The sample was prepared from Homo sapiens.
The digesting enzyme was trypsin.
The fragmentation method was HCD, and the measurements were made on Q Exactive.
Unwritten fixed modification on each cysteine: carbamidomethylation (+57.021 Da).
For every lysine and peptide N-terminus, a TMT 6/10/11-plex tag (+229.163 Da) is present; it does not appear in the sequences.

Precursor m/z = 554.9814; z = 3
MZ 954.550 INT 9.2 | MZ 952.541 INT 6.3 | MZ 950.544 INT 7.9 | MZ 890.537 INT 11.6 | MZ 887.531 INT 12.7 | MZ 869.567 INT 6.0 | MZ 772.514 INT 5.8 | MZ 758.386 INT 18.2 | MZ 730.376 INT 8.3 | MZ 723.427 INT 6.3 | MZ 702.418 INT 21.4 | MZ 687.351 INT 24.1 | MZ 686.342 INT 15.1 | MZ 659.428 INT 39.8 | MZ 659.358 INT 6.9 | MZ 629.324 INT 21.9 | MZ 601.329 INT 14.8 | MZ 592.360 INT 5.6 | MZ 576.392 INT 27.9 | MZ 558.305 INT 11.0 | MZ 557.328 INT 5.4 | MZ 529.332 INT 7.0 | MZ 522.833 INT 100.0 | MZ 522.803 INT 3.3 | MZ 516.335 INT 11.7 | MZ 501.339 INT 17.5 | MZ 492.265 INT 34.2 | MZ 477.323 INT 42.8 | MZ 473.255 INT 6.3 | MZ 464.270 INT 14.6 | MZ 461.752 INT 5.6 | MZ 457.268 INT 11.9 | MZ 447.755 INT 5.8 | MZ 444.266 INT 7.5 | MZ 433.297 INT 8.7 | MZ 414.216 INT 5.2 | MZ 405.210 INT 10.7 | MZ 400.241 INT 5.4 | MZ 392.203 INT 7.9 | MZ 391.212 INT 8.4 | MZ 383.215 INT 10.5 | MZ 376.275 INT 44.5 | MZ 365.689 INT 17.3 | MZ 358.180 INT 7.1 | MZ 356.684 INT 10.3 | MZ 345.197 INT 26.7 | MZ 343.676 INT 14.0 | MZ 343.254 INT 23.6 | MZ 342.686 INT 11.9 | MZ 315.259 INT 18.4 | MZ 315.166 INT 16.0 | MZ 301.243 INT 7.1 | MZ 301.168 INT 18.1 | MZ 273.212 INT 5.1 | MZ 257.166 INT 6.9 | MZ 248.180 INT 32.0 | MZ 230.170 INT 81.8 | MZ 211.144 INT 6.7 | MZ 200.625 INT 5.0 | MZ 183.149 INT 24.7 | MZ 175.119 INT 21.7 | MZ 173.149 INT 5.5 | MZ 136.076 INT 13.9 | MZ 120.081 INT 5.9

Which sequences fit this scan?
DFHTPIM(ox)VTK, probability 0.99

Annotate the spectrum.
y(1) (376.275); y(2) (477.323); y(3) (576.392); y(4) (723.427); b(1) (345.197); b(2) (492.265); b(3) (629.324); b(3)²⁺ (315.166); b(4) (730.376); b(4)²⁺ (365.689); b(5)²⁺ (414.216); y(4)-CH4SO (659.428); y(5)-CH4SO (772.514); y(6)-CH4SO (869.567); b(4)-H2O²⁺ (356.684); b(5)-H2O²⁺ (405.210); b(6)-H2O²⁺ (461.752); a(2) (464.270); a(3) (601.329); internal PIM(ox) (358.180); immonium F (120.081); tag ion (230.170)